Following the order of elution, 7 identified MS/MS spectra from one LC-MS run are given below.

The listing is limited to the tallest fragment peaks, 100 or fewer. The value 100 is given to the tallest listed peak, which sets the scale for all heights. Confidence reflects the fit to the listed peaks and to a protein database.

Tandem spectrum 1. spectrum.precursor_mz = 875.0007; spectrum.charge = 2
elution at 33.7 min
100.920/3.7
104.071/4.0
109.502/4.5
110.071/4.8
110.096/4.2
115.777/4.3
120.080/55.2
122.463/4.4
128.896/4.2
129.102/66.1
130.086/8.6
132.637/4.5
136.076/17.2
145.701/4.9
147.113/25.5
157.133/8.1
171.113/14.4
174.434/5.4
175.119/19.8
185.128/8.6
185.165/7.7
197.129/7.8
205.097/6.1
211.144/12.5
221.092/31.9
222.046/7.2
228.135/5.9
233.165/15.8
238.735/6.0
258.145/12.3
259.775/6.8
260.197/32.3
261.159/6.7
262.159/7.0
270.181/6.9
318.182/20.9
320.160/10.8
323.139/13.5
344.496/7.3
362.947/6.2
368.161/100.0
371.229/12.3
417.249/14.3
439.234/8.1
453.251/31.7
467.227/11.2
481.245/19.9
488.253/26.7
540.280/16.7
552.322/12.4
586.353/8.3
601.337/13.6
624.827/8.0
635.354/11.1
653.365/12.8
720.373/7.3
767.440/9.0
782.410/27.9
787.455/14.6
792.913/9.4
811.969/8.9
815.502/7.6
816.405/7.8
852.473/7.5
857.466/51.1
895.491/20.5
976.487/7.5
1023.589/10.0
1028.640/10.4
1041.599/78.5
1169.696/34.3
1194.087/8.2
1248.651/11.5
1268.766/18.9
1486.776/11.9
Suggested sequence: YGFIVKPEANKLEIK
Reliability: confident
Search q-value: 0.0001 | From protein: Large ribosomal subunit protein uL23 (rplW, A0A2A6ED28) | Protein positions: 74-88
Fragment annotation: y1+ +K at 147.113, y2+ +I at 260.197, y7+ at 815.502, y9+ +PE at 1041.599, y10+ +K at 1169.696, y11+ +V at 1268.766, b2+ +YG at 221.092, b3+ +F at 368.161, b4+ +I at 481.245, y1-H2O+ at 129.102, y1-NH3+ at 130.086, y3-H2O+ at 371.229, y9-H2O+ at 1023.589, b7-H2O+ at 787.455, a4+ at 453.251, int. GFI at 318.182, int. GFIV at 417.249, int. PEANK at 540.280, int. PEANKL at 653.365, imm. F at 120.080, imm. Y at 136.076

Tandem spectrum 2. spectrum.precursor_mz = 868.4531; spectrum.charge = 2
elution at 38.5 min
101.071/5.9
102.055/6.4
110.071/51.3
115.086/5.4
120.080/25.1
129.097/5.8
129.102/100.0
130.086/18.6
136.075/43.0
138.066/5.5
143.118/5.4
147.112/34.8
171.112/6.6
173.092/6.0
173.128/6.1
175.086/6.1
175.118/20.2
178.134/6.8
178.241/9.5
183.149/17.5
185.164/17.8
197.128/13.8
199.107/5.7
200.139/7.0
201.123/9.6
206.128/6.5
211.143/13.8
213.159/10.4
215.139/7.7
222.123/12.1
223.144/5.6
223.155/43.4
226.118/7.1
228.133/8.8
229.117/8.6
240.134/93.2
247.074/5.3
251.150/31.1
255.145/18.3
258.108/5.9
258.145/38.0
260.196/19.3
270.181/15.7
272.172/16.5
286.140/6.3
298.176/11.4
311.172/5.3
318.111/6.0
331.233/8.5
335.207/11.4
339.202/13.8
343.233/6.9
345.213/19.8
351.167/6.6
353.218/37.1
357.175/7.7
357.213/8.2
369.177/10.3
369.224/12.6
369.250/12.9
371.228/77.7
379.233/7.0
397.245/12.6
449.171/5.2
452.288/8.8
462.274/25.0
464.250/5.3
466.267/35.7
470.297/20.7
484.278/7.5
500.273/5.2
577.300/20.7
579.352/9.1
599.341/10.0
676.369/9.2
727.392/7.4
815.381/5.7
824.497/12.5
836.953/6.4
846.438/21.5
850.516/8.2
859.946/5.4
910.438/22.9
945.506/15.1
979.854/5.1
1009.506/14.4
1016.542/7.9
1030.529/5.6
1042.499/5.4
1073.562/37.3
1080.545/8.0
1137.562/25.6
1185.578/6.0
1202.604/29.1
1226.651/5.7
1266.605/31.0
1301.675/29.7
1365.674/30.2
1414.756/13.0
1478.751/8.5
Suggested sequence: EKIVEGAVSM(ox)VDMALK
Reliability: confident
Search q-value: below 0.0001
Fragment annotation: y1+ +K at 147.112, y2+ +L at 260.196, y3+ +A at 331.233, y4+ +M at 462.274, y5+ +D at 577.300, y6+ +V at 676.369, y8+ +SM(ox) at 910.438, y9+ +V at 1009.506, y10+ +A at 1080.545, y11+ +G at 1137.562, y12+ +E at 1266.605, y13+ +V at 1365.674, y14+ +I at 1478.751, b2+ +EK at 258.145, b3+ +I at 371.228, b4+ +V at 470.297, b5+ +E at 599.341, b7+ +GA at 727.392, y1-H2O+ at 129.102, y1-NH3+ at 130.086, y8-CH4SO+ at 846.438, y9-CH4SO+ at 945.506, y10-CH4SO+ at 1016.542, y11-CH4SO+ at 1073.562, y12-CH4SO+ at 1202.604, y13-CH4SO+ at 1301.675, y14-CH4SO+ at 1414.756, b2-H2O+ at 240.134, b3-H2O+ at 353.218, b4-H2O+ at 452.288, a1+ at 102.055, a3+ at 343.233, precursor-NH3++ at 859.946, int. GAV at 228.133, int. EGA at 258.108, int. VEG at 286.140, int. DMA at 318.111, int. VEGA at 357.175, int. SM(ox)VD at 449.171

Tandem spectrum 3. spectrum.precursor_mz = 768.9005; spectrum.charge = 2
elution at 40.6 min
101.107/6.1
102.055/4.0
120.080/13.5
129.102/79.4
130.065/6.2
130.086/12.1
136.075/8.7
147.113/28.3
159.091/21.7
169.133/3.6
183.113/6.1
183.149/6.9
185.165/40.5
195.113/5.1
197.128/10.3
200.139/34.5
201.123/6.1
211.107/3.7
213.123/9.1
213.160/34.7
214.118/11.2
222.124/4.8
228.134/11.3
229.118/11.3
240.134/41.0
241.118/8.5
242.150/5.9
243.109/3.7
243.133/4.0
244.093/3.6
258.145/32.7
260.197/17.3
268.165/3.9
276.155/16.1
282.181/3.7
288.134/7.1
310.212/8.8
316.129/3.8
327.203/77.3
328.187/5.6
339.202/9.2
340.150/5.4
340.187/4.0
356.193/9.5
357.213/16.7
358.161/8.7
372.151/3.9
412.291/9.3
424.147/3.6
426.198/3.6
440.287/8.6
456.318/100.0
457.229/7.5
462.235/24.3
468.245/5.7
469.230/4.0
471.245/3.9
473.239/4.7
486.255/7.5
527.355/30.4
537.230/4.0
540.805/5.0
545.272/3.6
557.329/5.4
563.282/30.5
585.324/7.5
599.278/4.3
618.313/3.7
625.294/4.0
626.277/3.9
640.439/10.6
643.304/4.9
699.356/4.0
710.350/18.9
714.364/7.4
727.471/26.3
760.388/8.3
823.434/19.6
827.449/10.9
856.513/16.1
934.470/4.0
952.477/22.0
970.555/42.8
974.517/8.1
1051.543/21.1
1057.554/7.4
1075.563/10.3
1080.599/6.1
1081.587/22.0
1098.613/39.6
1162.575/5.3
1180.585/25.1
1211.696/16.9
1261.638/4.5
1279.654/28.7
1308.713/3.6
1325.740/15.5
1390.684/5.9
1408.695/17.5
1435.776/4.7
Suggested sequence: KEVEVELFTWEK
Reliability: confident
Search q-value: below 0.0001 | From protein: S-adenosylmethionine synthase (metK, A0A1P8JIW5) | Protein positions: 406-417
Fragment annotation: y1+ +K at 147.113, y2+ +E at 276.155, y3+ +W at 462.235, y4+ +T at 563.282, y5+ +F at 710.350, y6+ +L at 823.434, y7+ +E at 952.477, y8+ +V at 1051.543, y9+ +E at 1180.585, y10+ +V at 1279.654, y11+ +E at 1408.695, b2+ +KE at 258.145, b3+ +V at 357.213, b4+ +E at 486.255, b5+ +V at 585.324, b6+ +E at 714.364, b7+ +L at 827.449, b8+ +F at 974.517, b9+ +T at 1075.563, b10+ +W at 1261.638, b11+ +E at 1390.684, y1-H2O+ at 129.102, y1-NH3+ at 130.086, y4-H2O+ at 545.272, y7-H2O+ at 934.470, y9-H2O+ at 1162.575, b2-H2O+ at 240.134, b2-NH3+ at 241.118, b3-H2O+ at 339.202, b3-NH3+ at 340.187, b4-H2O+ at 468.245, b4-NH3+ at 469.230, b9-H2O+ at 1057.554, a1+ at 101.107, a5+ at 557.329, precursor-NH3++ at 760.388, int. VEV at 328.187, int. EVE-H2O at 340.150, int. EVE at 358.161, int. EVEV at 457.229, int. EVEL at 471.245, imm. E at 102.055, imm. F at 120.080, imm. W at 159.091
Probably mixed in: IVNIQNESLAPVIK, charge 2, m/z 769.45; its peaks: b2+ at 213.160, y2+ at 260.197, b3+ at 327.203, b4+ at 440.287, y4+ at 456.318, y5+ at 527.355, y6+ at 640.439, y7+ at 727.471, y8+ at 856.513, y9+ at 970.555, y10+ at 1098.613, y11+ at 1211.696, y12+ at 1325.740

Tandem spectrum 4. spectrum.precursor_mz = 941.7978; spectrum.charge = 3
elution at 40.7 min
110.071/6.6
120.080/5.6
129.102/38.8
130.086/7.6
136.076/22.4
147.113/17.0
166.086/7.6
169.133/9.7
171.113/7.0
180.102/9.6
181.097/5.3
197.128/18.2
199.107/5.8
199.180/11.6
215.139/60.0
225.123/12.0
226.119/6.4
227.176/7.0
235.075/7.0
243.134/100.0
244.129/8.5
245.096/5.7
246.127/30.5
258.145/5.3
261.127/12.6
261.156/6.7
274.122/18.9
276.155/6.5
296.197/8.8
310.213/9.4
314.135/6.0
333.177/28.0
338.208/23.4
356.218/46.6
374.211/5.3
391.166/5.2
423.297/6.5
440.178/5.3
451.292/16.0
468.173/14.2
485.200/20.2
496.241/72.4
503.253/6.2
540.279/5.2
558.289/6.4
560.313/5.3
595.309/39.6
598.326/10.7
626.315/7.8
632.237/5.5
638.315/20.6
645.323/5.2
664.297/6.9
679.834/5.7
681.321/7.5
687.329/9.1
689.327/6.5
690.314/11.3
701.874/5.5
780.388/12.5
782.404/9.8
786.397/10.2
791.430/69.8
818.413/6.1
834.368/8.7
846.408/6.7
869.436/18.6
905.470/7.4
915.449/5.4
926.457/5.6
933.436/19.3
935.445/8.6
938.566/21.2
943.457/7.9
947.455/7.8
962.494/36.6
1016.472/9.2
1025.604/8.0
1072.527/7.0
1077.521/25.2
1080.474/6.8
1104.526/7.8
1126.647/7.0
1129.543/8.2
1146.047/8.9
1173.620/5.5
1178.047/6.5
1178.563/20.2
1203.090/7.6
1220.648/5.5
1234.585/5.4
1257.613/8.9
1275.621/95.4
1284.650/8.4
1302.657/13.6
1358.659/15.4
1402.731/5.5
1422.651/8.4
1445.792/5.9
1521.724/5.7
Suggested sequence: ELLLM(ox)SGVDKAEVM(ox)PTDGNPVVYGEK
Reliability: confident
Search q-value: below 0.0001
Fragment annotation: y1+ +K at 147.113, y2+ +E at 276.155, y3+ +G at 333.177, y4+ +Y at 496.241, y5+ +V at 595.309, y7+ +PV at 791.430, y8+ +N at 905.470, y9+ +G at 962.494, y10+ +D at 1077.521, y11+ +T at 1178.563, y12+ +P at 1275.621, y12++ at 638.315, y13+ +M(ox) at 1422.651, y14+ +V at 1521.724, y21++ at 1104.526, y22++ +M(ox) at 1178.047, y23++ +L at 1234.585, b2+ +EL at 243.134, b3+ +L at 356.218, b11+ at 1173.620, b12+ +E at 1302.657, y1-H2O+ at 129.102, y1-NH3+ at 130.086, y2-H2O+ at 258.145, y12-H2O+ at 1257.613, y13-CH4SO+ at 1358.659, y21-CH4SO++ at 1072.527, y22-CH4SO++ at 1146.047, b2-H2O+ at 225.123, b3-H2O+ at 338.208, b4-H2O+ at 451.292, b5-H2O+ at 598.326, b12-H2O+ at 1284.650, a2+ at 215.139, int. PV-CO at 169.133, int. PT-CO at 171.113, int. PT-H2O at 181.097, int. PV at 197.128, int. PT at 199.107, int. LL-CO at 199.180, int. LL at 227.176, int. M(ox)S at 235.075, int. DK at 244.129, int. M(ox)P at 245.096, int. LM(ox) at 261.127, int. PVV at 296.197, int. PTD at 314.135, int. LLM(ox) at 374.211, int. M(ox)SGV at 391.166, int. PTDGN at 485.200, int. PVVYGE at 645.323, imm. Y at 136.076
Probably mixed in: C(cam)LIGYSNNQEAQGYVTSPPLKLEGGK, charge 3, m/z 941.80; its peaks: y3+ at 261.156, b2+ at 274.122, y9+ at 938.566, y10+ at 1025.604, y11+ at 1126.647, y14+ at 1445.792

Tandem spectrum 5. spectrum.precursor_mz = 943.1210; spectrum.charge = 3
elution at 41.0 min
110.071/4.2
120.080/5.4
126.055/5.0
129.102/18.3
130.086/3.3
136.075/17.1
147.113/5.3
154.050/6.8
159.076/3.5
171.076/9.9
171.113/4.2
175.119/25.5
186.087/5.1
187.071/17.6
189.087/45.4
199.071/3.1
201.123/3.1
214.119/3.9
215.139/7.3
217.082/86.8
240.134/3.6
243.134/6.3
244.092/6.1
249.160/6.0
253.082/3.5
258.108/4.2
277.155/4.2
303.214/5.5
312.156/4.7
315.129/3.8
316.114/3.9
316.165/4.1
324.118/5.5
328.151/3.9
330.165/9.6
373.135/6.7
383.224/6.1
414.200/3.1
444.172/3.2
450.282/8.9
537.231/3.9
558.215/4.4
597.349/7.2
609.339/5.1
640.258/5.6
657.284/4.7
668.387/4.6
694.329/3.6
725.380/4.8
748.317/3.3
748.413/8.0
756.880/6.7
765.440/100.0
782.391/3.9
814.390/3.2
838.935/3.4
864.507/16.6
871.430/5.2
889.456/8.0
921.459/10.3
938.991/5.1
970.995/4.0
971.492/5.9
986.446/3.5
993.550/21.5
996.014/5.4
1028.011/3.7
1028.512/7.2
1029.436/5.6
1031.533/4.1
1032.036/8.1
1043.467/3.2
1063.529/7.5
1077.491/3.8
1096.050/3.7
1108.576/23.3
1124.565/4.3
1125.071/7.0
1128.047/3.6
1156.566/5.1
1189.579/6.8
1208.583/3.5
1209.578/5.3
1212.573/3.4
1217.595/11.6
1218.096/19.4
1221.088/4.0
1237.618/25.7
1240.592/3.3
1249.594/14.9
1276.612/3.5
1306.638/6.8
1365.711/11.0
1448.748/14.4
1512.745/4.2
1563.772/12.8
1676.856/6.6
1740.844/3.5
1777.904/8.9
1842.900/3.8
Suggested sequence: SELGEGEANVTLDM(ox)KEDEVPAFFKR
Reliability: confident
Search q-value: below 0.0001
Fragment annotation: y1+ +R at 175.119, y2+ +K at 303.214, y3+ +F at 450.282, y4+ +F at 597.349, y5+ +A at 668.387, y6+ +P at 765.440, y6++ at 383.224, y7+ +V at 864.507, y8+ +E at 993.550, y9+ +D at 1108.576, y10+ +E at 1237.618, y11+ +K at 1365.711, y12+ +M(ox) at 1512.745, y12++ at 756.880, y13++ +D at 814.390, y14+ +L at 1740.844, y15++ +T at 921.459, y16++ +V at 970.995, y17++ +N at 1028.011, y18++ +A at 1063.529, y19++ +E at 1128.047, y20++ +G at 1156.566, y21++ +E at 1221.088, y22++ +G at 1249.594, b2+ +SE at 217.082, b3+ +L at 330.165, b10+ at 986.446, y6-NH3+ at 748.413, y12-CH4SO+ at 1448.748, y13-CH4SO+ at 1563.772, y13-CH4SO++ at 782.391, y14-CH4SO+ at 1676.856, y15-CH4SO+ at 1777.904, y15-CH4SO++ at 889.456, y16-CH4SO++ at 938.991, y17-CH4SO++ at 996.014, y18-CH4SO++ at 1031.533, y19-CH4SO++ at 1096.050, y20-CH4SO++ at 1124.565, y21-NH3++ at 1212.573, y22-CH4SO++ at 1217.595, y22-H2O++ at 1240.592, b2-H2O+ at 199.071, b3-H2O+ at 312.156, a2+ at 189.087, int. GE-CO at 159.076, int. LG at 171.113, int. AN at 186.087, int. GE at 187.071, int. VT at 201.123, int. NV at 214.119, int. TL at 215.139, int. EL at 243.134, int. GEG at 244.092, int. GEA at 258.108, int. EAN at 315.129, int. EGE at 316.114, int. PAF at 316.165, int. GEGE at 373.135, int. EANV at 414.200, imm. F at 120.080, y16++ iso1 at 971.492, y17++ iso1 at 1028.512, y18-CH4SO++ iso1 at 1032.036, y20-CH4SO++ iso1 at 1125.071, y22-CH4SO++ iso1 at 1218.096

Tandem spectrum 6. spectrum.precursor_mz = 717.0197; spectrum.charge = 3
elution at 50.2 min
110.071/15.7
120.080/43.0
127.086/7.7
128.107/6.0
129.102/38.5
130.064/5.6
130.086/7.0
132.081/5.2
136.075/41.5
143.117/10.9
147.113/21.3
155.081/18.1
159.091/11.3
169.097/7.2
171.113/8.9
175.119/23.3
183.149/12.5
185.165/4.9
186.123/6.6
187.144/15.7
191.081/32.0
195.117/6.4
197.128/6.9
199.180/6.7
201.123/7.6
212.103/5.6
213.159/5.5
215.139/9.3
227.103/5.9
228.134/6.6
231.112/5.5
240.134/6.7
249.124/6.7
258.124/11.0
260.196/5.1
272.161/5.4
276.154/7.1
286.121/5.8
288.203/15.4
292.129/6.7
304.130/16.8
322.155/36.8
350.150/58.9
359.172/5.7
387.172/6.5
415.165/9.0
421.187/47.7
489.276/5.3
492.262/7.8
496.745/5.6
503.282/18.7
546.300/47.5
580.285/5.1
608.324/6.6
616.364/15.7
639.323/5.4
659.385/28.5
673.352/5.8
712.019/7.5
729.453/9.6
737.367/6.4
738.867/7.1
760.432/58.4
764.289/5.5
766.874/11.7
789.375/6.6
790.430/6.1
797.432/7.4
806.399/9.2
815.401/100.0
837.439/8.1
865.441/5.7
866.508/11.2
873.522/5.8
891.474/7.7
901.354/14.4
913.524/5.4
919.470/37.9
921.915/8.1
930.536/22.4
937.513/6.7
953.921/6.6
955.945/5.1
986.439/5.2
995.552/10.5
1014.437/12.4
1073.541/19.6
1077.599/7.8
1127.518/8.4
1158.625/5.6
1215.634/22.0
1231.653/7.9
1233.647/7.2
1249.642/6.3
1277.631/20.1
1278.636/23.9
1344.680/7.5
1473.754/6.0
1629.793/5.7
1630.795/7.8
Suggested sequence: YWAVPGMEGYEHILGGLEK
Reliability: confident
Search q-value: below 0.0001
Fragment annotation: y1+ +K at 147.113, y2+ +E at 276.154, y5+ +GGL at 503.282, y6+ +L at 616.364, y7+ +I at 729.453, y8+ +H at 866.508, y9+ +E at 995.552, y10+ +Y at 1158.625, y11+ +G at 1215.634, y11++ at 608.324, y12+ +E at 1344.680, y14++ +GM at 766.874, y15+ +P at 1629.793, y15++ at 815.401, b2+ +YW at 350.150, b3+ +A at 421.187, y1-H2O+ at 129.102, y1-NH3+ at 130.086, y9-H2O++ at 489.276, y15-H2O++ at 806.399, a2+ at 322.155, int. LGG at 228.134, int. PGM at 286.121, int. PGME at 415.165, imm. H at 110.071, imm. Y at 136.075, imm. W at 159.091, y15+ iso1 at 1630.795
Probably mixed in: FEFRPLEPGFGITIGNSLR, charge 3, m/z 717.38; its peaks: y1+ at 175.119, y2+ at 288.203, y5+ at 546.300, b4+ at 580.285, y6+ at 659.385, y7+ at 760.432, b6+ at 790.430, b7+ at 919.470, y9+ at 930.536, b9+ at 1073.541, y10+ at 1077.599, b11+ at 1277.631

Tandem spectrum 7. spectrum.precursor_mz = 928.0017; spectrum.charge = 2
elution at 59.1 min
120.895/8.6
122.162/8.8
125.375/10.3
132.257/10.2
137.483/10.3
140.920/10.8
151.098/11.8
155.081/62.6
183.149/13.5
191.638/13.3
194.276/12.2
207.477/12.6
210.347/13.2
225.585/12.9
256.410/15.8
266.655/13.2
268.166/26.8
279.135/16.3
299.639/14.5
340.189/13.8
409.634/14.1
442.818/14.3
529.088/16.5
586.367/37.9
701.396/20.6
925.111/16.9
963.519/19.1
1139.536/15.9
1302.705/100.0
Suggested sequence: DGIPGLPLEYVDIVAQR
Reliability: fairly confident
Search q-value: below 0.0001 | From protein: Hydrolase (CTM58_06675, A0A2M8TV22) | Protein positions: 104-120
Fragment annotation: y5+ at 586.367, y6+ +D at 701.396, y8+ +YV at 963.519, y11+ +PLE at 1302.705, int. GIP at 268.166, int. PLE at 340.189

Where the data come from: Sampled organism(s): Prevotella intermedia ATCC 25611 = DSM 20706. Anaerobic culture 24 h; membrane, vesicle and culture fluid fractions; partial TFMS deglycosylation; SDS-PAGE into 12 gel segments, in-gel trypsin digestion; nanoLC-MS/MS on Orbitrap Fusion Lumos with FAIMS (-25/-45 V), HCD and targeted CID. The sample: strain: ATCC 25611; medium: brain-heart infusion and tryptic soy broth with hemin, vitamin K and cysteine; time: 24 h growth. The proteins underwent trypsin digestion. Note that the instrument was Orbitrap Fusion Lumos.